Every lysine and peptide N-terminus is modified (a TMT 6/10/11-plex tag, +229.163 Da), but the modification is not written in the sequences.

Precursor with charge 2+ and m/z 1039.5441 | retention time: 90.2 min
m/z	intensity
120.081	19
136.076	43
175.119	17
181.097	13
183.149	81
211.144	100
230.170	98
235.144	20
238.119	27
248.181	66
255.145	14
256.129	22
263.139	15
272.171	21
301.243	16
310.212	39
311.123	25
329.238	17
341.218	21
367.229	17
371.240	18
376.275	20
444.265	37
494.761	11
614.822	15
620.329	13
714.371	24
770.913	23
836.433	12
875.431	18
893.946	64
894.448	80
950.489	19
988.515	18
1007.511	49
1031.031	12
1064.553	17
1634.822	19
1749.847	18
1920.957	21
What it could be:
  VDSTENLFNMVVEVPR	90%
Mods: only the fixed ones; Chemical formula: C88[13C]4H149N22[15N]O29S; Calculated mass: 2077.0717 Da; Taxon: Equus caballus; Neutral mass: 2077.074 Da; Stretches of unproven order: S3-N6, F8-E13
What each peak is: 230.170 whole tag | 444.265 b2 | 272.171 y2 | 120.081 Imm-F | 1634.822 y14 | 1749.847 y15 | 988.515 b7 | 875.431 b6 | 371.240 y3 | 329.238 b1 | 175.119 y1 | 301.243 a1 | 255.145 y2-NH3 | 1031.031 p-NH3++

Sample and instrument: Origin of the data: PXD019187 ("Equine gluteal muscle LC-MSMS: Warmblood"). The sample is from Equus caballus. Recorded for this sample: strain: Warmblood; material: gluteus medius muscle; mixed groups: myofibrillar myopathy and control horses in one TMT10 set; extract: RIPA buffer protein extract, tryptic peptides. The protease here was trypsin. Measured on Q Exactive HF.